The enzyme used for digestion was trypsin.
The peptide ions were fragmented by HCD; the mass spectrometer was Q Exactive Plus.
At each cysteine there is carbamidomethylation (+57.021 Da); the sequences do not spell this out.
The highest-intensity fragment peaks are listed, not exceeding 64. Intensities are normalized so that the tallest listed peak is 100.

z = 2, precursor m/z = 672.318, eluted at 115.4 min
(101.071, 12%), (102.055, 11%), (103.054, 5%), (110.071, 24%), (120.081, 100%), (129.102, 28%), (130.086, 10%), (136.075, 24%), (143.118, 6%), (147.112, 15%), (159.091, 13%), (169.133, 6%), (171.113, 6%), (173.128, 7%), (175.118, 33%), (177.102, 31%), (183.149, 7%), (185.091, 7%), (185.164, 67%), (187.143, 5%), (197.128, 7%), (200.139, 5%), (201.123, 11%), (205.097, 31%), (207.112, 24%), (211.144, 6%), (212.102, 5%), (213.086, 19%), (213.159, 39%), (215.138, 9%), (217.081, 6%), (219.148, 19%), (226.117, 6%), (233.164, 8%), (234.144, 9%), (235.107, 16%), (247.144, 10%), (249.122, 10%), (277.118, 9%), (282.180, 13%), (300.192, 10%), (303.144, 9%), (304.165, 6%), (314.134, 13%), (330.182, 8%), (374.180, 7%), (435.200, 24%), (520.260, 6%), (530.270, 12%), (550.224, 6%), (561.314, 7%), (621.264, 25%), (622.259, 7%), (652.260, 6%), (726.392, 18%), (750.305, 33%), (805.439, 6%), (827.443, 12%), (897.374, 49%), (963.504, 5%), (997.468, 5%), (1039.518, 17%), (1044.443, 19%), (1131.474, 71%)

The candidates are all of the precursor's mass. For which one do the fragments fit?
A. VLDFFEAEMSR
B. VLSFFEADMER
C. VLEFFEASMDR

B

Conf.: high
Identified fragments:
* 102.055 = imm E
* 120.081 = imm F
* 173.128 = int LS-CO
* 175.118 = y1
* 185.164 = a2
* 201.123 = int LS
* 207.112 = int SF-CO
* 213.159 = b2
* 235.107 = int SF
* 249.122 = int FE-CO
* 277.118 = int FE
* 282.180 = b3-H2O
* 300.192 = b3
* 304.165 = y2
* 435.200 = y3
* 550.224 = y4
* 621.264 = y5
* 750.305 = y6
* 897.374 = y7
* 1044.443 = y8
* 1131.474 = y9